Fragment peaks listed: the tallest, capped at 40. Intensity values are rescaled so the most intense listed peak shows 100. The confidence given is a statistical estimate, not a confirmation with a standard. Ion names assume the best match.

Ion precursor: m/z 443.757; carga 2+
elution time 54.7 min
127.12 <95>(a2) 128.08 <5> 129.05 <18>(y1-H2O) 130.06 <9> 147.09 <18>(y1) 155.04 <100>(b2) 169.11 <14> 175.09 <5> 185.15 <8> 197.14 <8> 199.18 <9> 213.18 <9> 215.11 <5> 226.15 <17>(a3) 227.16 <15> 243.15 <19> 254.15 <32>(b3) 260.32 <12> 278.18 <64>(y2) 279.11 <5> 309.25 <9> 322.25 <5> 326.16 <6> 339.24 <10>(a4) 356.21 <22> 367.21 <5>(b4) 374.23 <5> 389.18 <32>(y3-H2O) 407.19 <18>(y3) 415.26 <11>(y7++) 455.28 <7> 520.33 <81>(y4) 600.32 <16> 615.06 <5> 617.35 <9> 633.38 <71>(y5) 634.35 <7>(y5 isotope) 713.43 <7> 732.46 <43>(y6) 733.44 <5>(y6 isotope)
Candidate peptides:
  GPVILEMK (firm)
Share of listed intensity explained: 74%; Backbone bonds with an ion: 7 of 7; Neutral mass: 885.499 Da; Order not fixed by the main ion series: none

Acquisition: Species in the dataset: Rhizobium sp. Leaf68 and Sphingomonas sp. Leaf257. Digest: trypsin. Instrument and fragmentation method: Orbitrap Fusion, HCD. Expect fragment mass errors of up to 0.5 m/z.